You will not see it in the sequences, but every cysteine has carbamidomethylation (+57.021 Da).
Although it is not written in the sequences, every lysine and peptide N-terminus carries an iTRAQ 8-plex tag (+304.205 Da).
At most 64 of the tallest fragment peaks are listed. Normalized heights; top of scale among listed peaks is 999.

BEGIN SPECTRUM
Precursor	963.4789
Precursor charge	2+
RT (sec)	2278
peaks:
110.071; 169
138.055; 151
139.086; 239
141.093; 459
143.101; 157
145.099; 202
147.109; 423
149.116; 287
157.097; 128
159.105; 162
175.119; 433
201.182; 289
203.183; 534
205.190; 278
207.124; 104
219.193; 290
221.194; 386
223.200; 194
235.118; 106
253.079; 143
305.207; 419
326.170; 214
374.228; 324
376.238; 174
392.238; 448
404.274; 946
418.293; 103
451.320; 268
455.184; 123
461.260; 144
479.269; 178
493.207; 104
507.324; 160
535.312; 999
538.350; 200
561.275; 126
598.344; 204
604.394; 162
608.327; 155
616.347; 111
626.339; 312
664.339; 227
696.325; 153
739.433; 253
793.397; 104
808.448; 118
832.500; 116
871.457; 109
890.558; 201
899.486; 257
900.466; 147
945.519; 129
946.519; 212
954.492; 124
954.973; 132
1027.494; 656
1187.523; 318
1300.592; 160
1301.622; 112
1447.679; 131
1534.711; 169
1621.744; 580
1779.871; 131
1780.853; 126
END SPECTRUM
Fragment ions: 175.119 y1, 664.339 y5, 793.397 y6, 1027.494 y8, 1187.523 y9, 1300.592 y10, 1447.679 y11, 1534.711 y12, 392.238 b1, 479.269 b2, 626.339 b3, 739.433 b4, 696.325 b9(2+), 461.260 b2-H2O, 608.327 b3-H2O, 598.344 a3, 954.973 precursor-NH3(2+), 110.071 immonium H
Candidate sequences:
  SSFLCPHEEVFNR (confidence 99%)
Modified residues: only the fixed ones
Formula: C78[13C]7H128N23[15N]O25S
Backbone bonds with an ion: 9 of 12
Neutral mass: 1924.943 Da
Order not fixed by the main ion series: P6-H7, V10-N12

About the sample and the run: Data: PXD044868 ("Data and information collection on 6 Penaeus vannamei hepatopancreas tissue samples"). Species of origin: Penaeus vannamei. Experimental condition: material: hepatopancreas; treatment: white spot syndrome virus infection; time: 12 h post infection. Proteins were subjected to digestion with trypsin. Source instrument: Q Exactive HF.